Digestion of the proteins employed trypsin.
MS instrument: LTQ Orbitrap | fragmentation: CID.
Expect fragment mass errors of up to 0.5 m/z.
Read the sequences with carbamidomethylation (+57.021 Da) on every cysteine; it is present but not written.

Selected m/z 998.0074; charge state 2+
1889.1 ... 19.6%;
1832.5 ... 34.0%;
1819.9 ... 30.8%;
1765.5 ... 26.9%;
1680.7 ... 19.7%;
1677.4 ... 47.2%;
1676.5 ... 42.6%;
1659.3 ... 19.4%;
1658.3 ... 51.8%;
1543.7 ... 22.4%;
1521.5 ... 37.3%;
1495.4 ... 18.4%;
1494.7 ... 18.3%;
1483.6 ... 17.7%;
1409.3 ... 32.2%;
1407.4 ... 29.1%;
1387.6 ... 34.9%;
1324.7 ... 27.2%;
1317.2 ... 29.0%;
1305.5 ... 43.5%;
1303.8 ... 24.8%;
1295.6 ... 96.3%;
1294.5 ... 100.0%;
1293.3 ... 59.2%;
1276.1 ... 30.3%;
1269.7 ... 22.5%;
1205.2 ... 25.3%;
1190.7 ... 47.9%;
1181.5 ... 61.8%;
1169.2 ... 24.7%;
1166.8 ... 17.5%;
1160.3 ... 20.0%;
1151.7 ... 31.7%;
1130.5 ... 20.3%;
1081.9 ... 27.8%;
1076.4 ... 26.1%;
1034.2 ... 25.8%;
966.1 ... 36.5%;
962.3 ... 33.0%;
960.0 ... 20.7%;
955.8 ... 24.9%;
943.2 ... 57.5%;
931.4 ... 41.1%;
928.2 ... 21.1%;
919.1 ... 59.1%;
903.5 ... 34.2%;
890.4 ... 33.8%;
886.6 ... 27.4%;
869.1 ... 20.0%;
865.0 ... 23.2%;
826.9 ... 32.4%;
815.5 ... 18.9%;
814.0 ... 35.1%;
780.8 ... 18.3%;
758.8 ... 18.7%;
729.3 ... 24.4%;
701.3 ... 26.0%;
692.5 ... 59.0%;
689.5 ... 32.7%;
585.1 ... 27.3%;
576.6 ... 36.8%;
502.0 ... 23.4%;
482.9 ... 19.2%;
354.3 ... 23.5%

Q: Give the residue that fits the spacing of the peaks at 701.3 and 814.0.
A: That is a gap of 112.7, so it matches leucine or isoleucine (L/I) (residue mass 113.1).

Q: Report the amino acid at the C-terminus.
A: R (arginine).

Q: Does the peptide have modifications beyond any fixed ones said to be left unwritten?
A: Nope.

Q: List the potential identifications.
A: TQGITSIIFDEVDTGVSGR (99%)

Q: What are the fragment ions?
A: b5-H2O (482.9); b7 (701.3); b8 (814.0); y9 (919.1); y10 (1034.2); b10 (1076.4); y11 (1181.5); b11 (1205.2); y12 (1294.5); y12 isotope (1295.6); y13 (1407.4); y14 (1494.7); b16 (1676.5); b16 isotope (1677.4); y17 (1765.5)

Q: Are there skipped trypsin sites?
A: Missed sites: 0.

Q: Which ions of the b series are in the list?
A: b7, b8, b10, b11 and b16.

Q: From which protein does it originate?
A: DNA repair protein RecN (C8U37_10989, A0A2T5IKI4), residues 455 to 473.

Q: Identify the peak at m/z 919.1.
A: mz=919.1; ion=y9; description=the last 9 residues (EVDTGVSGR), charge 1+